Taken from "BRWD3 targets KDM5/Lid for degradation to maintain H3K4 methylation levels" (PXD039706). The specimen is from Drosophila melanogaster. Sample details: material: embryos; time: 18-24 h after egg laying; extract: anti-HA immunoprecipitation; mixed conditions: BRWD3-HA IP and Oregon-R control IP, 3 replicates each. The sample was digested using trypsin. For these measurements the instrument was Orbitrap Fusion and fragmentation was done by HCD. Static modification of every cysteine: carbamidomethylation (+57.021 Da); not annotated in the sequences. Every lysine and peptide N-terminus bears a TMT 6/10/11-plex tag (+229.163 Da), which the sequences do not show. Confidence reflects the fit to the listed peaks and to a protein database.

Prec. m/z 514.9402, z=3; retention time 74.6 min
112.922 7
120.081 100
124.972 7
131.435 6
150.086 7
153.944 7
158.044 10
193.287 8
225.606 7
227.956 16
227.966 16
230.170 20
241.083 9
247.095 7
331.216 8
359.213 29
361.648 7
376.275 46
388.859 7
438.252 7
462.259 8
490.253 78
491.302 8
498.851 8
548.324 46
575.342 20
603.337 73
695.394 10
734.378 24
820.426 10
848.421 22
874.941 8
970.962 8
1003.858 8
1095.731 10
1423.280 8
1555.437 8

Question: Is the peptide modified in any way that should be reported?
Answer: None to report.

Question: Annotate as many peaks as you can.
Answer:
ion	m/z
y1 +K	376.275
y2 +D	491.302
y3 +G	548.324
y4 +F	695.394
b1 +E	359.213
b2 +M	490.253
b3 +L	603.337
b4 +M	734.378
b5 +N	848.421
a1	331.216
a2	462.259
a3	575.342
a5	820.426
immonium F	120.081
tag ion	230.170

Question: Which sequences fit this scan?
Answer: EMLMNFGDK - 99%